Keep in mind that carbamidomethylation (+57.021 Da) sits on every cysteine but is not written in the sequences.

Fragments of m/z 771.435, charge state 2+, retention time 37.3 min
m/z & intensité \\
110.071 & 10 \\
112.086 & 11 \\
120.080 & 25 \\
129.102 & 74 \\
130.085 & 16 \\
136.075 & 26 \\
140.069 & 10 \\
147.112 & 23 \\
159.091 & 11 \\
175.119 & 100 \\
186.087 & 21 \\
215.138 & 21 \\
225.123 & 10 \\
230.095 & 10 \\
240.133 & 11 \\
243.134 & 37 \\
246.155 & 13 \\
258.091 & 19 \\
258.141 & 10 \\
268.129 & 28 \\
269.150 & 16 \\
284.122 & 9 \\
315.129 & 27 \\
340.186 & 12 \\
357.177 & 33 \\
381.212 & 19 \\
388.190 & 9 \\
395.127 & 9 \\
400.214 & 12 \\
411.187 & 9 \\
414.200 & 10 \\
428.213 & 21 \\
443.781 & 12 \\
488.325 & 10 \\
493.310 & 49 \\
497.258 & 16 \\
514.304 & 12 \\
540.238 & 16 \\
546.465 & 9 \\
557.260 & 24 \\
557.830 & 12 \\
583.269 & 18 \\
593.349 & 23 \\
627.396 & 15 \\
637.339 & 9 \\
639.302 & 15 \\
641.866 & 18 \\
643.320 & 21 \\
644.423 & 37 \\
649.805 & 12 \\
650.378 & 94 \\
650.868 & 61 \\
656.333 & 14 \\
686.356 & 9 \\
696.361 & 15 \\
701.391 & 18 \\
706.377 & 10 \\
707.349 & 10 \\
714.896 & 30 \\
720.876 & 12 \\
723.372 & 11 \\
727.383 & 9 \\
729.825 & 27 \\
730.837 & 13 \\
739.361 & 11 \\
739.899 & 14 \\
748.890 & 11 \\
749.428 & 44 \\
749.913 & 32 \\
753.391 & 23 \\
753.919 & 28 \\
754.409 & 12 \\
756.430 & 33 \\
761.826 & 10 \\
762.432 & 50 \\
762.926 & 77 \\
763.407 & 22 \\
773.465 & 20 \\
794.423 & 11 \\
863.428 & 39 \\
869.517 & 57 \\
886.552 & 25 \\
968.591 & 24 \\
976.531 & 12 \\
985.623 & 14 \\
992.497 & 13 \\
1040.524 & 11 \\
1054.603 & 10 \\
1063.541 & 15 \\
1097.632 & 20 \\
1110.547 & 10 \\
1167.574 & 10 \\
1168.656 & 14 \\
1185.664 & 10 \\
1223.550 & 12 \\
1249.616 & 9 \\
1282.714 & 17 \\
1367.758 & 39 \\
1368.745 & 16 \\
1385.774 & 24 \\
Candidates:
- LENAEVLELTVRR, very high, 99%
Elemental formula: C66H116N20O22 | Theoretical neutral mass: 1540.8573 Da | Bond coverage: 9 of 12 | Residues the ladder does not order: L9-R12
Explained peaks: R-17 immonium at 112.09, y1 at 175.12, int(NA) at 186.09, a2 at 215.14, b2-18 at 225.12, b2 at 243.13, int(ENA) at 315.13, b3 at 357.18, b4-17 at 411.19, int(NAEV) at 414.20, b4 at 428.21, y7(2+) at 443.78, y8(2+) at 493.31, y4-17 at 514.30, b5-17 at 540.24, b5 at 557.26, y9(2+) at 557.83, y10(2+) at 593.35, y5-17 at 627.40, b6-17 at 639.30, y11-17(2+) at 641.87, y5 at 644.42, y11(2+) at 650.38, b6 at 656.33, y12-17(2+) at 706.38, y12(2+) at 714.90, y6-17 at 756.43, prec-18(2+) at 762.43, prec-17(2+) at 762.93, y6 at 773.47, y7-17 at 869.52, y7 at 886.55, y8-17 at 968.59, y8 at 985.62, y9-17 at 1097.63, y10-17 at 1168.66, y11-17 at 1282.71, b12 at 1367.76

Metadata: Sample conditions: run type: standard. Ions fragmented via HCD. The peptides are synthetic standards.